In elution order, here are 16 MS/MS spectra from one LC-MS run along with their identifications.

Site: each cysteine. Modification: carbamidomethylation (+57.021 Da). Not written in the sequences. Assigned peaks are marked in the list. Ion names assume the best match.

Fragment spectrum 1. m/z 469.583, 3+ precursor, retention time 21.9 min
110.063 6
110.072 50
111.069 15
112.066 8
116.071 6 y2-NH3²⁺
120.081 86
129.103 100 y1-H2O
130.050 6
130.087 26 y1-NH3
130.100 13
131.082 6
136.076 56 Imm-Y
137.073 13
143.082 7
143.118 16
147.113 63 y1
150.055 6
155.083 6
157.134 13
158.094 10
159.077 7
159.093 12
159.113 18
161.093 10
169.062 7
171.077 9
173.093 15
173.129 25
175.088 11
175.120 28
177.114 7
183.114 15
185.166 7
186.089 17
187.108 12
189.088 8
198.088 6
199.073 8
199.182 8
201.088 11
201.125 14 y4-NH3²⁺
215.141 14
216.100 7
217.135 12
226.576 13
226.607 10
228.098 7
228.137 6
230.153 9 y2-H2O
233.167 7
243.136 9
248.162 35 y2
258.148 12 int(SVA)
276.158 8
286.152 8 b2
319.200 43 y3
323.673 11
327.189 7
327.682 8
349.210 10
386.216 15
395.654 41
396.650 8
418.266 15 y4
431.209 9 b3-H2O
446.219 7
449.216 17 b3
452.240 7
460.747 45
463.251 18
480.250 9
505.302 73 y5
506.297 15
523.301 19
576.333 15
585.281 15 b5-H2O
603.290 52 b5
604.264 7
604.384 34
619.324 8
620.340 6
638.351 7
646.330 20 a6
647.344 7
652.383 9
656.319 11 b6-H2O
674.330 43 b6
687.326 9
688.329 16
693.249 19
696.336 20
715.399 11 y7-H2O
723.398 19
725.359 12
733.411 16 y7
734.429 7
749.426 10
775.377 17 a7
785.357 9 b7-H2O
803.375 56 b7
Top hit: ERYPGAEVSVATK
Assignment confidence: 0.99
Other candidates: none

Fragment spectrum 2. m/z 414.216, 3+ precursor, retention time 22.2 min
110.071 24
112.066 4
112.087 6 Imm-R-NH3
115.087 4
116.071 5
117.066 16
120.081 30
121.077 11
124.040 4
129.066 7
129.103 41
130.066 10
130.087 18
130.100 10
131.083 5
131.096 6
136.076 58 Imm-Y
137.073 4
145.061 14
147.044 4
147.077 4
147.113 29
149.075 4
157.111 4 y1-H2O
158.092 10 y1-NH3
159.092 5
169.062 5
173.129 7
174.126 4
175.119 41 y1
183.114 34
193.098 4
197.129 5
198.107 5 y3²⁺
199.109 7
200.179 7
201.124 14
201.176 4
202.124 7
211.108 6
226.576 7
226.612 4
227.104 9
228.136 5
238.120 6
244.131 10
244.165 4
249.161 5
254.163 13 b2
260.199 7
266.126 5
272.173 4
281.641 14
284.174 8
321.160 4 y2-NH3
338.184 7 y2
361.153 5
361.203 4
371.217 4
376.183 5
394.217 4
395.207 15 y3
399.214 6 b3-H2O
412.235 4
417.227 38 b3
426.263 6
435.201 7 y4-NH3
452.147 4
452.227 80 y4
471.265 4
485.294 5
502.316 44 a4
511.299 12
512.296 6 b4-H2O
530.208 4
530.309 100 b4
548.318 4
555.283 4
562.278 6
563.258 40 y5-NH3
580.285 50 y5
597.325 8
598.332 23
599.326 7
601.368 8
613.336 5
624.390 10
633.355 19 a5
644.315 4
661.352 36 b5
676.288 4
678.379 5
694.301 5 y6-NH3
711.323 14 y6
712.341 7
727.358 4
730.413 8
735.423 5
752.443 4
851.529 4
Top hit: RPYLMQGGYR
Assignment confidence: 0.99
Other candidates: none

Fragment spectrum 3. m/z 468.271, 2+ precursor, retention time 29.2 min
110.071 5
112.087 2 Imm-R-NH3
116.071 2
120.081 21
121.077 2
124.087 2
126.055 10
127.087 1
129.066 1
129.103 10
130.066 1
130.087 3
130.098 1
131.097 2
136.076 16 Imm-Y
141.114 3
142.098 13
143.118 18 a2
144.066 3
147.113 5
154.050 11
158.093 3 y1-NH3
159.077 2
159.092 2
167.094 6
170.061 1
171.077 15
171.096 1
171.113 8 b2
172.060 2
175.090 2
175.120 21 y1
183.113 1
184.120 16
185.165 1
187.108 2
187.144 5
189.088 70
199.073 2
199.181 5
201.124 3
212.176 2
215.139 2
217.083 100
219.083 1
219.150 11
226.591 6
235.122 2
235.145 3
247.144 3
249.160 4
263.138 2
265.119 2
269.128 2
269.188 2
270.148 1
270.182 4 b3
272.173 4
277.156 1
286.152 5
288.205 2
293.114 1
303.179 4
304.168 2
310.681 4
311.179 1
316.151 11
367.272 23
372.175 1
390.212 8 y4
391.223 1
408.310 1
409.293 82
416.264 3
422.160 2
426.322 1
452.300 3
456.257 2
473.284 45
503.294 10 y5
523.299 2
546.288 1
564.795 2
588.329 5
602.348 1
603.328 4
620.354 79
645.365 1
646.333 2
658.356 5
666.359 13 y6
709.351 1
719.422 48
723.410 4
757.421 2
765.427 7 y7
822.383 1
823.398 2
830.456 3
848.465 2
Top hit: GIVYLGSAR
Assignment confidence: 0.90
Other candidates: none

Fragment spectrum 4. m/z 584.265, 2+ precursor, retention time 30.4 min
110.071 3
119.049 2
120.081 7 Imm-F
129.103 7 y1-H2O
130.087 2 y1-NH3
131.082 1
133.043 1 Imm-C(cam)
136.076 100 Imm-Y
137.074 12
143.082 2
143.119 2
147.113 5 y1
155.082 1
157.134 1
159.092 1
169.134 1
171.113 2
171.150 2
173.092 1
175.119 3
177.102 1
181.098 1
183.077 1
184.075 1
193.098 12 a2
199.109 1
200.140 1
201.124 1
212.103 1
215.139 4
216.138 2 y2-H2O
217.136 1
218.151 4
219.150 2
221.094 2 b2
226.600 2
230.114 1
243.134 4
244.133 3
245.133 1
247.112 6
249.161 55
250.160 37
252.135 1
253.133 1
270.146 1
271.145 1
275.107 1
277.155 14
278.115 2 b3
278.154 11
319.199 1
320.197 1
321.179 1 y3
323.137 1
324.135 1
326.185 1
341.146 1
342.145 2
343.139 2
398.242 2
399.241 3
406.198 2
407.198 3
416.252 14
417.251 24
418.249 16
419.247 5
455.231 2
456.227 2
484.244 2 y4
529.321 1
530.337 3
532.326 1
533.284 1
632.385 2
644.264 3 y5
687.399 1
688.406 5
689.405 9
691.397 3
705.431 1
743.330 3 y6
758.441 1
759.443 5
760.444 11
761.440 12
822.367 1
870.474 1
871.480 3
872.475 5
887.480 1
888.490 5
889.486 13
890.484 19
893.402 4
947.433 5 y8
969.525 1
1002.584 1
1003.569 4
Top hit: GYGFVCYSSK
Assignment confidence: 0.99
Other candidates: none

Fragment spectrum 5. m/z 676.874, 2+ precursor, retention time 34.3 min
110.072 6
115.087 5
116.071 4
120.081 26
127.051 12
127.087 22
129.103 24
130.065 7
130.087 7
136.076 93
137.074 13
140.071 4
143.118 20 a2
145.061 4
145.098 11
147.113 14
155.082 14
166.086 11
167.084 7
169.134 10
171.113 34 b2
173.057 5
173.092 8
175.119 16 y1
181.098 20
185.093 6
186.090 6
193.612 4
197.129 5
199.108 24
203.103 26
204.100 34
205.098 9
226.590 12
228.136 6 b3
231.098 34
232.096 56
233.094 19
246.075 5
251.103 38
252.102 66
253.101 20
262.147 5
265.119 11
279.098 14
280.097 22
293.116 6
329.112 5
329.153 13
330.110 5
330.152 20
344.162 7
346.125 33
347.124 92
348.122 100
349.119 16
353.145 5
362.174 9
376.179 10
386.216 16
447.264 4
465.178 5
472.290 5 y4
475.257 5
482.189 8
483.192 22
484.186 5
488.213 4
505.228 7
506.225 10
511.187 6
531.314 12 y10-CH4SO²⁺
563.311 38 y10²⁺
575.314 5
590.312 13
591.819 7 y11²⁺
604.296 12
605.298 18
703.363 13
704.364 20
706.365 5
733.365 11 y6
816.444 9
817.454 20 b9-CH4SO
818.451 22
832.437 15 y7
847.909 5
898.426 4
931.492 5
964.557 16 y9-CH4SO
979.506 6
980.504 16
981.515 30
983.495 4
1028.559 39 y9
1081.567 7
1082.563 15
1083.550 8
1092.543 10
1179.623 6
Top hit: VAGPPVVM[Oxidation]NPISR
Assignment confidence: 0.90
Other candidates: none
Probably co-isolated: GDPTYLVVENDK [z=2] - y1 147.11, b2 173.06, y4 505.23, y5 604.30, y6 703.36, y7 816.44, y8 979.51

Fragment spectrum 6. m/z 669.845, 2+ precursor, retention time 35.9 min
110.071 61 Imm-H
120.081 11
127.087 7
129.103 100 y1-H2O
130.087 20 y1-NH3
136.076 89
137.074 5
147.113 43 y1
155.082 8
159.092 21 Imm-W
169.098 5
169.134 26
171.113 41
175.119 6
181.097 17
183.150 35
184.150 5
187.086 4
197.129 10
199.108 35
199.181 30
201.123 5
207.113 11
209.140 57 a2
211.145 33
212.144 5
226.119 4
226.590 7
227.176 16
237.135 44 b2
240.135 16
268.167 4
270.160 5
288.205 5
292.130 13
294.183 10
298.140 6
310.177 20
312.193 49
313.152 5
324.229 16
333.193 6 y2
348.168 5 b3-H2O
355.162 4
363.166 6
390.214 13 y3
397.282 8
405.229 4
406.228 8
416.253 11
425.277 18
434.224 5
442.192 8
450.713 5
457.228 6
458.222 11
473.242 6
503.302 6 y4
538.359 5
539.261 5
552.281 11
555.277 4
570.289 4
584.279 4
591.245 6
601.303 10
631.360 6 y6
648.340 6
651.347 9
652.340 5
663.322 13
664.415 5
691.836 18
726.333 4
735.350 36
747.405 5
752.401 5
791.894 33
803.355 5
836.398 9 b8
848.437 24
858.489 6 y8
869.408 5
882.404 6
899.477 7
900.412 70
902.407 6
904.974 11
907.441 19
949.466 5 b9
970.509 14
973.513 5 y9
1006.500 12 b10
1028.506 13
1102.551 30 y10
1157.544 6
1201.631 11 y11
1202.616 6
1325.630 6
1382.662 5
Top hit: HVEDNLGALGWK
Assignment confidence: 0.99
Other candidates: none
Probably co-isolated: TPLIISGPAEKPSDQYYK [z=3] - b2 199.11, y2 310.18, b3 312.19, b4 425.28, y3 473.24, b5 538.36, y4 601.30, y6 803.36, y7 900.41, y8 1028.51, y9 1157.54, y12 1382.66

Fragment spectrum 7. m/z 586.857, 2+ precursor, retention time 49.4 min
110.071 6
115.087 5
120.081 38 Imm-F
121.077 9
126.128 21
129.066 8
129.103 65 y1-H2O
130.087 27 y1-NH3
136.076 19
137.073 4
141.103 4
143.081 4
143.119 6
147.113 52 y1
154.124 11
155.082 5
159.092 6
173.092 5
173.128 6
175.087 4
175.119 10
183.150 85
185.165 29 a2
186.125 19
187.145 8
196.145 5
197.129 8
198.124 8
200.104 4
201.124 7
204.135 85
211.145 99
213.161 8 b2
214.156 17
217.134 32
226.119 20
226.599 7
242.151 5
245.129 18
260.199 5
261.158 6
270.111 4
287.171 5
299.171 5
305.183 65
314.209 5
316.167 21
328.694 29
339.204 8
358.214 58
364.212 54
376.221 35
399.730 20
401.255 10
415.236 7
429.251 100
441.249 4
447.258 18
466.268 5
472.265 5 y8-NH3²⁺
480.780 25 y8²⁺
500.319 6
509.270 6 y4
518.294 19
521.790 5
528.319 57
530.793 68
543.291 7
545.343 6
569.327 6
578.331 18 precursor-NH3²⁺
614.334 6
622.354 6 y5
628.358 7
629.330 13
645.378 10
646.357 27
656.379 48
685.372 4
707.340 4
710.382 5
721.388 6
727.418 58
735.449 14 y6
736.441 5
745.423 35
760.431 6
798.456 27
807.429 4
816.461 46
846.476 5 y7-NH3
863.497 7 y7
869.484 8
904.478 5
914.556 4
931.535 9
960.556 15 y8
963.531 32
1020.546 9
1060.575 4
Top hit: IVPQLIQFSK
Assignment confidence: 0.90
Other candidates: none

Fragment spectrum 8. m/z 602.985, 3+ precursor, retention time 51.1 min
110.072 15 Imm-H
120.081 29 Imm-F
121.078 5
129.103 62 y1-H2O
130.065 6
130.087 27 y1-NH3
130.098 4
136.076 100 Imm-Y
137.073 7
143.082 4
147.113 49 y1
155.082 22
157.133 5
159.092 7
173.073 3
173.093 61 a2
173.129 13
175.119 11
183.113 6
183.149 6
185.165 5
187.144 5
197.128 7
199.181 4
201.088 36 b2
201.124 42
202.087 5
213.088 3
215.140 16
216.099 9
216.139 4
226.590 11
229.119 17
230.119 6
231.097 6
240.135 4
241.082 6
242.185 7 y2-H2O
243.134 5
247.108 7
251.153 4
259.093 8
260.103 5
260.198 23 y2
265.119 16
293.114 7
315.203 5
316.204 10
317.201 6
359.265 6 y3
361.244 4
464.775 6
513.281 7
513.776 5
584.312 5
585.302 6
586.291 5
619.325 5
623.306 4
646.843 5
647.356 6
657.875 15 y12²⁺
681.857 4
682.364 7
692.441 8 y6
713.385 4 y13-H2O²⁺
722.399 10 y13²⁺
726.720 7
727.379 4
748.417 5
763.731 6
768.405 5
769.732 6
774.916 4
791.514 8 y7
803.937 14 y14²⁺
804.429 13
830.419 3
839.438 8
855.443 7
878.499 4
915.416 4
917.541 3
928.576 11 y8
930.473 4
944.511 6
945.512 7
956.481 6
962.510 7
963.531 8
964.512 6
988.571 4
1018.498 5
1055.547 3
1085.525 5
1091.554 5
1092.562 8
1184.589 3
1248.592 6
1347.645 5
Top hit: AEYEGDTLHVSFVVIK
Assignment confidence: 0.99
Other candidates: none

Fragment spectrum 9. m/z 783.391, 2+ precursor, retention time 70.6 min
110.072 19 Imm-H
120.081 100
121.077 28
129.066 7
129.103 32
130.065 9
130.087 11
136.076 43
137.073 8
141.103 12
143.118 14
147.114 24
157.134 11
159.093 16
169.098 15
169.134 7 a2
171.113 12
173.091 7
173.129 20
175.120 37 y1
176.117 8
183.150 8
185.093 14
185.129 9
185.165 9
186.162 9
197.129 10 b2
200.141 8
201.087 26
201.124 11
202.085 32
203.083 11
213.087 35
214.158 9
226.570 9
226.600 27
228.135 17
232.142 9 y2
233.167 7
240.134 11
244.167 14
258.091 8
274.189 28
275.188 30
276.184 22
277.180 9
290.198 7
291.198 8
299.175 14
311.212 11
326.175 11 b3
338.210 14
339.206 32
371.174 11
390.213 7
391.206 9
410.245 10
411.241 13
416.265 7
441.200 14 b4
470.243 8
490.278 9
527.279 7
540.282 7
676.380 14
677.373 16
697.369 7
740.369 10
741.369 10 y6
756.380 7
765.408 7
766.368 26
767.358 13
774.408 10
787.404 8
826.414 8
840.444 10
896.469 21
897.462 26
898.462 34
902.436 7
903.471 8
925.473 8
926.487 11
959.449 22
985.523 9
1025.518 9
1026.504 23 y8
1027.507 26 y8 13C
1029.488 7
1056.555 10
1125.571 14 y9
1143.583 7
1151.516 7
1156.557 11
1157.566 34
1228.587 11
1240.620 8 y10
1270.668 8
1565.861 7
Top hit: VPEDVREEHDKGR
Assignment confidence: 0.90
Other candidates: none

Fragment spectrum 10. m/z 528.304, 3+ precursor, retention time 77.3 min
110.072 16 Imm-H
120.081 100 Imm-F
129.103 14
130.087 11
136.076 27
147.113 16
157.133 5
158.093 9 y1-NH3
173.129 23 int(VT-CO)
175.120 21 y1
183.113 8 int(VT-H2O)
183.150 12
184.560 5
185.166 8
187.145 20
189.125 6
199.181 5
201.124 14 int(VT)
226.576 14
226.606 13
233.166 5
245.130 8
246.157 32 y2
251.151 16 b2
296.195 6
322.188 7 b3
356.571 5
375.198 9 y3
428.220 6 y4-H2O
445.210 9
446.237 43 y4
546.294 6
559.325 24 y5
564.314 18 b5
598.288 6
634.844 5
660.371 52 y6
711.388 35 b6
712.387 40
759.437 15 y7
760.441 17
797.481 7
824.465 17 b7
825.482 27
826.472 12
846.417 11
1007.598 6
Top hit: HLAIEFLVTLAEAR
Assignment confidence: 0.99
Other candidates: none

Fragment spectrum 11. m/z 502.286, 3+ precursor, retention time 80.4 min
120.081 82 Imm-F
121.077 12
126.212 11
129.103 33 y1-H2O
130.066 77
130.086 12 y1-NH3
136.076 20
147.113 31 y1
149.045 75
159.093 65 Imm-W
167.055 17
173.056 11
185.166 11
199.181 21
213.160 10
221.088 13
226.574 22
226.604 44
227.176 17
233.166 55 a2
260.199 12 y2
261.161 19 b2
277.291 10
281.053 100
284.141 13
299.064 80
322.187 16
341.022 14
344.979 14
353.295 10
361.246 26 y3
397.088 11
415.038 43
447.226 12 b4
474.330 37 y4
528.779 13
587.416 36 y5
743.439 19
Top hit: FIGEWGDIIITLK
Assignment confidence: 0.99
Other candidates: none

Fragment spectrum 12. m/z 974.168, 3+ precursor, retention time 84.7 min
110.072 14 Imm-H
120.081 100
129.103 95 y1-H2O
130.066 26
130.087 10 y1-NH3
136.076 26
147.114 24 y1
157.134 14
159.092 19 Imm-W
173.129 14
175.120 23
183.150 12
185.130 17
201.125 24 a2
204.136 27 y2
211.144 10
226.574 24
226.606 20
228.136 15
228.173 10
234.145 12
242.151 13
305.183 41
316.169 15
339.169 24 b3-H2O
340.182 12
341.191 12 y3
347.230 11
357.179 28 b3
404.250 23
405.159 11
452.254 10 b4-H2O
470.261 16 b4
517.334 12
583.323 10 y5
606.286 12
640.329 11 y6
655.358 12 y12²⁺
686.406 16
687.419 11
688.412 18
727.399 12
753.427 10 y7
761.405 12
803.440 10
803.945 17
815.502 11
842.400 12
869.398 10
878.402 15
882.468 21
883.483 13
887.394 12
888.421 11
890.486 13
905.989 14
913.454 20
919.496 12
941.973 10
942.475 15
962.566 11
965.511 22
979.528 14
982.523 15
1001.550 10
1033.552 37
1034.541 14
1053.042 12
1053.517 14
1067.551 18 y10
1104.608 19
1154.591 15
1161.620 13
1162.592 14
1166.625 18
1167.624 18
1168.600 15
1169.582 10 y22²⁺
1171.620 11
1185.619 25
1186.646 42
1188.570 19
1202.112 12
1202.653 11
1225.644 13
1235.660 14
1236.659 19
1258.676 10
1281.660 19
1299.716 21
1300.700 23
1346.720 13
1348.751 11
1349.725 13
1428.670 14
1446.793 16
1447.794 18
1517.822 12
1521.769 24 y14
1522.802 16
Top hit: EVQLICLSATVANPDELAGWIGEIHGK
Assignment confidence: 0.90
Other candidates: none

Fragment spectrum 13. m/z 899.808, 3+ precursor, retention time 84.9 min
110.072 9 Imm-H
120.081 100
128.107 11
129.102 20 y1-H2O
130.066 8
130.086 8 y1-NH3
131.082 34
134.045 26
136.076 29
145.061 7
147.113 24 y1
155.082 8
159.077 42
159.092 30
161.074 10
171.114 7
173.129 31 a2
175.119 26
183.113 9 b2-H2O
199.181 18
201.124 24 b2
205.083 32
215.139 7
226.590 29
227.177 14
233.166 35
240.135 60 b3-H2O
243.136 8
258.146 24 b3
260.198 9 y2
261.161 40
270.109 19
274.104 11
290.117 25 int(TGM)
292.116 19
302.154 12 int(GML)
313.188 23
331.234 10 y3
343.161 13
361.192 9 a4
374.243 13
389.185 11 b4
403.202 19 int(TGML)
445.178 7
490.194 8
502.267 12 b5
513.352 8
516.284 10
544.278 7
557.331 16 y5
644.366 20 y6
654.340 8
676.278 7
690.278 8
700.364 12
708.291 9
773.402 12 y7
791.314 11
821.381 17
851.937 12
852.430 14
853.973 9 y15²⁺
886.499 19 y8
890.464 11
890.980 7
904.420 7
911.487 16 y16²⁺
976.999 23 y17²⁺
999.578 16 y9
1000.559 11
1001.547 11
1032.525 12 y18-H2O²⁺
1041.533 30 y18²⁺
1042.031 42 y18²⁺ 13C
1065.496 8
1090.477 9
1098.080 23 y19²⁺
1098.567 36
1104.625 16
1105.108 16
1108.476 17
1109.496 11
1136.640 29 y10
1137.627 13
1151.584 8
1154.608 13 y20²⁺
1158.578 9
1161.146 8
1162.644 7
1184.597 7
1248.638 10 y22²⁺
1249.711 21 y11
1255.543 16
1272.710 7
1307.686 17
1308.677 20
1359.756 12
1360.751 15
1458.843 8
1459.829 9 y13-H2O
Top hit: VTGMLLEMDQTEVLHLLESPEALK isolated at M+1
Assignment confidence: 0.90
Other candidates: none

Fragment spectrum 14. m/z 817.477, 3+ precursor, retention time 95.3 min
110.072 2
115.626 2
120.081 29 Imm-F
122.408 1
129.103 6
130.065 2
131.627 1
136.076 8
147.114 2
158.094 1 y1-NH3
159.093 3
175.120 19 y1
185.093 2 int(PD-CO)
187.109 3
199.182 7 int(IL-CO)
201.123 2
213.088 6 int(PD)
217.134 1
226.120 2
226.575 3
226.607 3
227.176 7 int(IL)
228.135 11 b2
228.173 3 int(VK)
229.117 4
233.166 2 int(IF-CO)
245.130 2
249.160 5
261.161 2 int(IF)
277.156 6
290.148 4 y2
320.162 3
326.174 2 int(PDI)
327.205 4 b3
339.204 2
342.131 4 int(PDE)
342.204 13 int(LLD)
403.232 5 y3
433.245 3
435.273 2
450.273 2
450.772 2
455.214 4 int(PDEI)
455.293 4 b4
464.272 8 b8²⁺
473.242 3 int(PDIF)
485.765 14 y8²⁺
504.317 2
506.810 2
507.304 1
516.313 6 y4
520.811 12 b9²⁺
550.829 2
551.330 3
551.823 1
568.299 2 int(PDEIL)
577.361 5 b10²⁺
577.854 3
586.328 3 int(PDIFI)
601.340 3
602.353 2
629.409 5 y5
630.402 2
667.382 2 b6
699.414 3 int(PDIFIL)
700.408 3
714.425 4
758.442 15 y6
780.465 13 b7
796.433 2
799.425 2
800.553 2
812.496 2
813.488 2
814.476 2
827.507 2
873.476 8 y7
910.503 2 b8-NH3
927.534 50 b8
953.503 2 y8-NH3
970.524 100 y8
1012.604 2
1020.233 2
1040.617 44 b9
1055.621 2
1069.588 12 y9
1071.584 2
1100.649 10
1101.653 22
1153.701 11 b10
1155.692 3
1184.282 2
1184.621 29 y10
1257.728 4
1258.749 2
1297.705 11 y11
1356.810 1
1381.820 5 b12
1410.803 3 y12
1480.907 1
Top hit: LNVKPDIFILLDVPDEILIDR
Assignment confidence: 0.99
Other candidates: none

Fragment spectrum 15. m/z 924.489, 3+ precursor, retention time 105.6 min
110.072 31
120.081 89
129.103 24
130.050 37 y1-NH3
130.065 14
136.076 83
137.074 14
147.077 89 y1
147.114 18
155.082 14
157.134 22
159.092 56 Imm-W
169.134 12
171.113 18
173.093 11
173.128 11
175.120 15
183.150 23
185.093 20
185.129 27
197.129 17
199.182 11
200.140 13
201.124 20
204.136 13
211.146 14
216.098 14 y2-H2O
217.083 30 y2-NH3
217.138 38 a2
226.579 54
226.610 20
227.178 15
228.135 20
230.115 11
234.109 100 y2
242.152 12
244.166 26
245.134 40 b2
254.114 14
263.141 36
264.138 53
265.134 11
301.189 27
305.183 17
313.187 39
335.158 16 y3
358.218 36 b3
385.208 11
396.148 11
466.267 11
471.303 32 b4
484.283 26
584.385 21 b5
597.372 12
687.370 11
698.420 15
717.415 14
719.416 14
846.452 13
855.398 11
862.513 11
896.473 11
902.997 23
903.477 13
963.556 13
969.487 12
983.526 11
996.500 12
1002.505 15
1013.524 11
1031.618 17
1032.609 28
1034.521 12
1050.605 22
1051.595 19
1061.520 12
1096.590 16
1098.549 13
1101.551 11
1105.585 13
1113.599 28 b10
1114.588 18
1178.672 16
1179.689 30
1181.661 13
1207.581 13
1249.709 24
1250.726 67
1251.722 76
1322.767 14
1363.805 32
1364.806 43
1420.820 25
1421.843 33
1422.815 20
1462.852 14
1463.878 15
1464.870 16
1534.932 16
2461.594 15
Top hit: MIILLNQATDIINLWQQSGGNLTSQ
Assignment confidence: 0.90
Other candidates: none

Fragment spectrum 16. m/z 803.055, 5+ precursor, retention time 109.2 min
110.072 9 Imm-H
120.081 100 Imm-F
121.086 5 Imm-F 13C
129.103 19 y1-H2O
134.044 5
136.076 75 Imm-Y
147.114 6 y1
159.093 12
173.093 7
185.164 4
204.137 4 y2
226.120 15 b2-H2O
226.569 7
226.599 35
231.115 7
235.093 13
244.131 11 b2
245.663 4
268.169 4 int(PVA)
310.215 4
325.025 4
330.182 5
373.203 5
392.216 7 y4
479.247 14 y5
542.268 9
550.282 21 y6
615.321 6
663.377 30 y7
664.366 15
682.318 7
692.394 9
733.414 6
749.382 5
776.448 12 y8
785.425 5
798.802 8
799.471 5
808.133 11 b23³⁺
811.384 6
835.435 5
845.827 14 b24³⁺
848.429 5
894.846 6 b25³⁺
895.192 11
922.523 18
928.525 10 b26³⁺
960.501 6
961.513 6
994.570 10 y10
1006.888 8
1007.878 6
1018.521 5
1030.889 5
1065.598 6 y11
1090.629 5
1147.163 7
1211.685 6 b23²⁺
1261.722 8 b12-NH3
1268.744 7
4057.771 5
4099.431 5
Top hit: DKPVALSIVQARLVGLAHFSVGYIFTYAAFLIASTSGK
Assignment confidence: 0.90
Other candidates: none

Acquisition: The sample is from Arabidopsis thaliana. The study asks how state transitions affect thylakoid protein turnover in Arabidopsis. In vivo 15N labelling was used to measure turnover rates in wild type Col-0 and in stn7-1 and tap38-1 knockout mutants, which are locked in State I and State II respectively. Only two wild-type runs, at labelling time points T0 and T1, are present here. Thylakoid proteins reduced (TCEP), alkylated (iodoacetamide), trypsin in-solution digest, C18 desalting; nano-LC (Ultimate 3000, PepMap C18) on Orbitrap Exploris 240 with a long acetonitrile gradient; 15N metabolic labelling for turnover. Recorded for this sample: strain: Col-0; genotype: wild type; treatment: 15N metabolic labelling. The protease here was trypsin. Spectra were recorded on Orbitrap Exploris 240 using HCD fragmentation.